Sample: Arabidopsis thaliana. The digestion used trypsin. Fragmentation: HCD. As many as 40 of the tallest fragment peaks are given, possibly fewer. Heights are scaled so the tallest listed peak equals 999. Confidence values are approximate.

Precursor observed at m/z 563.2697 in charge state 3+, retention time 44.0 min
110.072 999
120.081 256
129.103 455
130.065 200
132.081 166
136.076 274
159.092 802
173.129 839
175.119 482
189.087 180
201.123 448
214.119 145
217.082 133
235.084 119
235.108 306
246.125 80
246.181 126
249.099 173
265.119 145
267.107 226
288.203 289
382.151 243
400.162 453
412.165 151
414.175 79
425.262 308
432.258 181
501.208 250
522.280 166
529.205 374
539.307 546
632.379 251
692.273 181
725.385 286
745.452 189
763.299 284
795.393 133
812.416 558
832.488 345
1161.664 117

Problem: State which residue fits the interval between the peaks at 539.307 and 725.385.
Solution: The peaks are 186.078 apart, matching tryptophan (W) with residue mass 186.079.

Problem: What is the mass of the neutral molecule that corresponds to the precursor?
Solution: In daltons, 1686.787, from (m/z − 1.00728) × 3.

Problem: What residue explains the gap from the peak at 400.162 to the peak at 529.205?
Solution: Peak-to-peak difference 129.043; matches glutamate (E), residue mass 129.043.

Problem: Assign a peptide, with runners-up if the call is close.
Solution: DFHEYAISWNHLR (prob. 99%)

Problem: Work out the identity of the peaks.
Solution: 110.072 = imm H | 173.129 = int IS-28 | 159.092 = imm W | 812.416 = y6 | 539.307 = y4 | 175.119 = y1 | 400.162 = b3 | 201.123 = int IS | 529.205 = b4 | 425.262 = y3 | 235.108 = a2 | 288.203 = y2 | 725.385 = y5 | 763.299 = b6 | 136.076 = imm Y | 120.081 = imm F | 501.208 = a4 | 382.151 = b6^2+ | 267.107 = int HE | 692.273 = b5 | 249.099 = int HE-18 | 522.280 = y4-17 | 795.393 = y6-17 | 414.175 = int FHE

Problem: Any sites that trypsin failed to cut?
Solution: Count: 0.

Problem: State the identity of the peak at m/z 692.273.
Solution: The signal at m/z 692.273 corresponds to b5, namely the first 5 residues (DFHEY), charge 1+.